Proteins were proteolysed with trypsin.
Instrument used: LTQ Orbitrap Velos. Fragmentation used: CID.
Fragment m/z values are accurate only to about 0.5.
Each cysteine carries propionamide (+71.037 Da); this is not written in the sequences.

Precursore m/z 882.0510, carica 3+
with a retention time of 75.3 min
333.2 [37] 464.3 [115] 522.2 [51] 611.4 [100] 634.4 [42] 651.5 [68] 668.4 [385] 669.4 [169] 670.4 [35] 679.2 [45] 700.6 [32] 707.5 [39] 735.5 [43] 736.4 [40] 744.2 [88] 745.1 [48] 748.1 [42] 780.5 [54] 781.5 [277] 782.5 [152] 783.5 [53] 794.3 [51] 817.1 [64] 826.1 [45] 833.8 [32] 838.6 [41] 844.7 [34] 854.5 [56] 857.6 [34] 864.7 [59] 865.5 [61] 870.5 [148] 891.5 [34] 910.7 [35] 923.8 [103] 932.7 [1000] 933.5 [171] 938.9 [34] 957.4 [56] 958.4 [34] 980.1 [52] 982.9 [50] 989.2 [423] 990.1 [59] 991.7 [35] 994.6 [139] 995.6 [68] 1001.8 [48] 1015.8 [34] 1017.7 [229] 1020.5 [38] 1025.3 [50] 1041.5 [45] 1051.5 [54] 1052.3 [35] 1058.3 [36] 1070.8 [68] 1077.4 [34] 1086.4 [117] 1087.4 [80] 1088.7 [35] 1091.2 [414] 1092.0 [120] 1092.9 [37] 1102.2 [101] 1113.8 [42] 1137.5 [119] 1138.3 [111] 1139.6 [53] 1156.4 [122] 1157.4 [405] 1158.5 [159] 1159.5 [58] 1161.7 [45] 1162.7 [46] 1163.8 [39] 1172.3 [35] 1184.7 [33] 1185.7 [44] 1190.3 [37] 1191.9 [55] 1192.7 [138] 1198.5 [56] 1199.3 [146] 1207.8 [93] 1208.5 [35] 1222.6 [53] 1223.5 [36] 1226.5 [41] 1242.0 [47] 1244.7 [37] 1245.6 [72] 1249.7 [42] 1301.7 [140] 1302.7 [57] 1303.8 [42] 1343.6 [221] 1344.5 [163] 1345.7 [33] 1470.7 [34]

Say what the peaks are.
333.2 (y(3)+ +ADK); 464.3 (y(4)+ +M); 611.4 (y(5)+ +F); 668.4 (y(6)+ +G); 781.5 (y(7)+ +I); 994.6 (y(9)+ +NV); 1244.7 (y(11)+ +SY); 1301.7 (y(12)+ +G); 1172.3 (y(20)++); 1207.8 (y(21)++ +A); 679.2 (b(6)+); 794.3 (b(7)+ +D); 957.4 (b(8)+ +Y); 1086.4 (b(9)+ +E); 1343.6 (b(11)+ +AW); 932.7 (b(16)++); 989.2 (b(17)++ +I); 1017.7 (b(18)++ +G); 1091.2 (b(19)++ +F); 1156.4 (b(20)++ +M); 923.8 (b(16)-H2O++); 744.2 (b(13)++ or y(13)++); 1157.4 (b(10)+ or y(10)+); 669.4 (y(6)+ 13C); 782.5 (y(7)+ 13C); 958.4 (b(8)+ 13C); 995.6 (y(9)+ 13C); 1087.4 (b(9)+ 13C); 1302.7 (y(12)+ 13C); 1344.5 (b(11)+ 13C)

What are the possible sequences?
VMADDFDYEAWGSYNVIGFMADK 0.99

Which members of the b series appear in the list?
b6, b7, b8, b9, b11, b16, b17, b18, b19 and b20.